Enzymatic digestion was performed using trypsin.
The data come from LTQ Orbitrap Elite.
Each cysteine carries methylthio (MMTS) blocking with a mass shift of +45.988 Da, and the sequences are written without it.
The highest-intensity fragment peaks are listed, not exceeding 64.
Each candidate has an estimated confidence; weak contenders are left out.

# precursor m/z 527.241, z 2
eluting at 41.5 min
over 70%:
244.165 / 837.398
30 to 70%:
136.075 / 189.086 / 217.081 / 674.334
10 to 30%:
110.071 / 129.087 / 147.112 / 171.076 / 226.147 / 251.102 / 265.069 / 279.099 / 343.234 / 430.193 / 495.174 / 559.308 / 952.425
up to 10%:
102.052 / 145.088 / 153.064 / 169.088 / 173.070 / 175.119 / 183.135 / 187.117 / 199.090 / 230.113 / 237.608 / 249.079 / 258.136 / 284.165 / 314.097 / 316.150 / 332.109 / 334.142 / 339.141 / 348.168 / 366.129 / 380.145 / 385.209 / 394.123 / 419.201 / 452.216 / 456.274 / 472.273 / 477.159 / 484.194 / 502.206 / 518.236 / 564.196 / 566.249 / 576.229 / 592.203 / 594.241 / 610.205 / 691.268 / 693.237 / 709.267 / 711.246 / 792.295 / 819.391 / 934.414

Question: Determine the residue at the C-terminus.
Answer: K = lysine.

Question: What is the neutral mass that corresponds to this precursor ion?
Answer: M = (m/z − 1.00728) × 2 = 1052.467 Da.

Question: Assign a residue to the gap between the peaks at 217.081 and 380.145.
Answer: The separation is 163.064, consistent with tyrosine (Y) at residue mass 163.063.

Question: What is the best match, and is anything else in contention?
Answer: TDYDSEVPK
Assignment confidence: 0.99
Close rivals: none found

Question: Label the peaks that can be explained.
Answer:
imm. Y: 136.08
y1: 147.11
a2: 189.09
b2: 217.08
y2: 244.17
int(DY-CO): 251.10
int(DY): 279.10
int(DSE-H2O): 314.10
int(SEV): 316.15
int(DSE): 332.11
y3: 343.23
int(YDS): 366.13
b3: 380.15
int(DYD): 394.12
y7²⁺: 419.20
y4: 472.27
b4-H2O: 477.16
b4: 495.17
precursor-H2O²⁺: 518.24
y5: 559.31
b5-H2O: 564.20
y6: 674.33
b6-H2O: 693.24
b6: 711.25
y7-H2O: 819.39
y7: 837.40
y8-H2O: 934.41
y8: 952.43

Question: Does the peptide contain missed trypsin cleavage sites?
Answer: None.

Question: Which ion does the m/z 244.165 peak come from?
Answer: The annotation at m/z 244.165 is y2, which stands for the last 2 residues (PK), charge 1+.